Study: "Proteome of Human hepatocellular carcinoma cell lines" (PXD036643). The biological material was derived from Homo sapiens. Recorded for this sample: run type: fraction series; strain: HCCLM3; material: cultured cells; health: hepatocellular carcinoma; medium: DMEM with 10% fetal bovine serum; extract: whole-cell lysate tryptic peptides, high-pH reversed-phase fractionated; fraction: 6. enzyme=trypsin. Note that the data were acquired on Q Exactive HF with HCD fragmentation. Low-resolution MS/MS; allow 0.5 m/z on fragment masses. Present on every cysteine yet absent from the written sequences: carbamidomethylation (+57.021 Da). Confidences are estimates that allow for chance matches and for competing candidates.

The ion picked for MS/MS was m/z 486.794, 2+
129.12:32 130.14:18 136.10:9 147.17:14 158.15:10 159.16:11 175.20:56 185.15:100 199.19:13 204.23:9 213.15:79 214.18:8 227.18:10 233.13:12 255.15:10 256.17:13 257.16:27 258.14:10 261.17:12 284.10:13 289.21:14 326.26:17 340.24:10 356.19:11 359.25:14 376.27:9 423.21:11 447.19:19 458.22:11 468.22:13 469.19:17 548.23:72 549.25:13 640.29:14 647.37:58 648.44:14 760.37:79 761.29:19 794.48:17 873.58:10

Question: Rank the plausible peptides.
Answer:
1. VLLVTASNR [confident]

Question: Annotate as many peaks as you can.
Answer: 175.20 y1 | 185.15 a2 | 213.15 b2 | 289.21 y2 | 326.26 b3 | 376.27 y3 | 447.19 y4 | 548.23 y5 | 549.25 y5 iso1 | 647.37 y6 | 648.44 y6 iso1 | 760.37 y7 | 761.29 y7 iso1 | 873.58 y8

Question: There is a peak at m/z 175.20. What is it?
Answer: The ion at m/z 175.20 is y1, corresponding to the last residue (R), charge 1+.

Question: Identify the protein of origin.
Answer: Ankyrin repeat and BTB/POZ domain-containing protein 2 (ABTB2, Q8N961), residues 861 to 869.

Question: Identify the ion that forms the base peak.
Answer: m/z 185.15 is due to a2, that is, the first 2 residues (VL), charge 1+, minus CO.